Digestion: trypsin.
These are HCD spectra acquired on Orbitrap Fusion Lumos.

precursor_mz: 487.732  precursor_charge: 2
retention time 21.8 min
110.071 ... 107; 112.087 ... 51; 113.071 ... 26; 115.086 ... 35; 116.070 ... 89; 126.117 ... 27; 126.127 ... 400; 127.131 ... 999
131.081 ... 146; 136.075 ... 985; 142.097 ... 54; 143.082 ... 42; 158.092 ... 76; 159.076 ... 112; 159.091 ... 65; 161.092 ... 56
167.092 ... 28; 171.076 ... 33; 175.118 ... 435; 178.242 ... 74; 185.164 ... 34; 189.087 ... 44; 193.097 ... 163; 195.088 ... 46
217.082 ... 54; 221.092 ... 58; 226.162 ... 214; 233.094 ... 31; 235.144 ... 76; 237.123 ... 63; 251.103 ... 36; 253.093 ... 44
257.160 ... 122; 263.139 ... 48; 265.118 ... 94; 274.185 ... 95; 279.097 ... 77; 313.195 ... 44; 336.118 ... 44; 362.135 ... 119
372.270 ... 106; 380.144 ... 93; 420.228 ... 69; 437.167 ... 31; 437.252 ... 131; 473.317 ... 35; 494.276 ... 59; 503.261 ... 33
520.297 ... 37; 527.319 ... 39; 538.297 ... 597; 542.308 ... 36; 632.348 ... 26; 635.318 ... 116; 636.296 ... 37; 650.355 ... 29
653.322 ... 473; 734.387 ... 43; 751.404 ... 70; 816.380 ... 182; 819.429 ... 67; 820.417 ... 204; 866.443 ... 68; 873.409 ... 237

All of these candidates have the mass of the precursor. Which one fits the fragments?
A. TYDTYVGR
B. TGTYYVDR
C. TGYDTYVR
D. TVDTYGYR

(C)

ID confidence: almost certain, 99%
Peak assignments:
  175.118 y1
  274.185 y2
  437.252 y3
  538.297 y4
  653.322 y5
  816.380 y6
  873.409 y7
  159.076 b2
  437.167 b4
  158.092 y1-17
  257.160 y2-17
  420.228 y3-17
  635.318 y5-18
  636.296 y5-17
  131.081 a2
  189.087 internal DT-28
  193.097 internal GY-28
  217.082 internal DT
  221.092 internal GY
  235.144 internal YV-28
  237.123 internal TY-28
  251.103 internal YD-28
  263.139 internal YV
  265.118 internal TY
  279.097 internal YD
  336.118 internal GYD
  362.135 internal YDT-18
  380.144 internal YDT
  112.087 imm(R-17)
  136.075 imm(Y)